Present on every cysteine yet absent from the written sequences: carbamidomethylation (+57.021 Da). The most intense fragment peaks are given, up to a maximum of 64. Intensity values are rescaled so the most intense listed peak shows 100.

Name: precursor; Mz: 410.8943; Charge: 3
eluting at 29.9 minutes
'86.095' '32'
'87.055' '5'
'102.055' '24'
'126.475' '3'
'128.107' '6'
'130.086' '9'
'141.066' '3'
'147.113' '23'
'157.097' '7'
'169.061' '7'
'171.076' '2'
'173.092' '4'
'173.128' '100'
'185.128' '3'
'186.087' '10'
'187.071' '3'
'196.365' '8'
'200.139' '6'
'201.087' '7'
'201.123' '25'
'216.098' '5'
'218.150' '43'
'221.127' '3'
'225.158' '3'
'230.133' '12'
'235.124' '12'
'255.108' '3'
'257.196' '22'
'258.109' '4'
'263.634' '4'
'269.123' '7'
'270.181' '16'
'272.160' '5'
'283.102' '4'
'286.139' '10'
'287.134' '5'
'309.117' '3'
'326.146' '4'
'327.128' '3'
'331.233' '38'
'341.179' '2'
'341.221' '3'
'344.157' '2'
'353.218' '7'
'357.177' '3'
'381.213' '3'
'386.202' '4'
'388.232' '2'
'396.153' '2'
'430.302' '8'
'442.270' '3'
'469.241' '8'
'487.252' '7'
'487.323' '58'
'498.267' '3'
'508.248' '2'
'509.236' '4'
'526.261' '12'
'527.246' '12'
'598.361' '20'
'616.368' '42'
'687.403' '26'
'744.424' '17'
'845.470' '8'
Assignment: SIANTGAEGVLAK (confidence 99%)
Modifications: none
Formula: C52H91N15O19
Theoretical neutral mass: 1229.6616 Da
Error: -0.4 ppm
Matched intensity: 81%
Backbone bonds with an ion: 11 of 12
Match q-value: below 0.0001
Taxon: Sordaria macrospora
Neutral mass: 1229.661 Da
Stretches of unproven order: S1-I2
Peak assignments: 86.10 is imm L/I, 87.06 is imm N, 102.06 is imm E, 130.09 is y(1)-17, 147.11 is y(1), 157.10 is int GV, 169.06 is int EG-18, 173.09 is int AE-28, 173.13 is a(2), 185.13 is int IA, 186.09 is int AN, 187.07 is int EG, 200.14 is y(2)-18, 201.09 is int AE, 201.12 is b(2), 216.10 is int NT, 218.15 is y(2), 258.11 is int GAE, 269.12 is int ANT-18, 270.18 is int GVL, 272.16 is b(3), 286.14 is int EGV, 287.13 is int ANT, 331.23 is y(3), 341.22 is int GVLA, 344.16 is int ANTG, 357.18 is int AEGV, 386.20 is b(4), 430.30 is y(4), 469.24 is b(5)-18, 487.25 is b(5), 487.32 is y(5), 526.26 is b(6)-18, 527.25 is b(6)-17, 616.37 is y(6), 687.40 is y(7), 744.42 is y(8), 845.47 is y(9)

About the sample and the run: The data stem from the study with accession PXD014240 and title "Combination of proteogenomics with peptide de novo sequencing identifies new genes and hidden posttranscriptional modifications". In terms of species, the sample is from Sordaria macrospora. enzyme=trypsin.